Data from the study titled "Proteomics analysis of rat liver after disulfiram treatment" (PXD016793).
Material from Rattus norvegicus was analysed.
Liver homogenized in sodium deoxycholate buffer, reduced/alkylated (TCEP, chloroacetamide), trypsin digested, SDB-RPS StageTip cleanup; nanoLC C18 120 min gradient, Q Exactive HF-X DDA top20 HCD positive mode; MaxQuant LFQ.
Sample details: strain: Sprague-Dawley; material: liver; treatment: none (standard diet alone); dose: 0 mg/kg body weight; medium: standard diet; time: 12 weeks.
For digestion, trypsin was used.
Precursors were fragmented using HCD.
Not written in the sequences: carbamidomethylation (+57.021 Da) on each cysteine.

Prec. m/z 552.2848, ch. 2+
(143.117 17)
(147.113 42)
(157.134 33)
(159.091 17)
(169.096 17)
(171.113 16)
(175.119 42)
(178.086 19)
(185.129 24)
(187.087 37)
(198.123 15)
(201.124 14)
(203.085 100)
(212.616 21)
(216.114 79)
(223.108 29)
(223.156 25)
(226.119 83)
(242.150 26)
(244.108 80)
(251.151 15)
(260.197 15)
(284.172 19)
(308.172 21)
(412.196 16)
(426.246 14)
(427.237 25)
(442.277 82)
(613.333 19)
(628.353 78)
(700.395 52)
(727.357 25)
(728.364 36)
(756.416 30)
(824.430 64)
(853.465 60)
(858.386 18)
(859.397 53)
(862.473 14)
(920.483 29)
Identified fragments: [(159.09, "immonium W"), (175.12, "y1"), (223.11, "a2"), (412.20, "PQW internal"), (427.24, "y7++"), (442.28, "y4"), (628.35, "y5"), (756.42, "y6"), (853.47, "y7")]
Top hit: YSPQWPGIR
Confidence: confident
Formula: C52H74N14O13 | Theoretical neutral mass: 1102.5560 Da | Error: -0.8 ppm | Matched intensity: 27% | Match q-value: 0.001 | Order not shown by the fragments: Y1-S2, P6-I8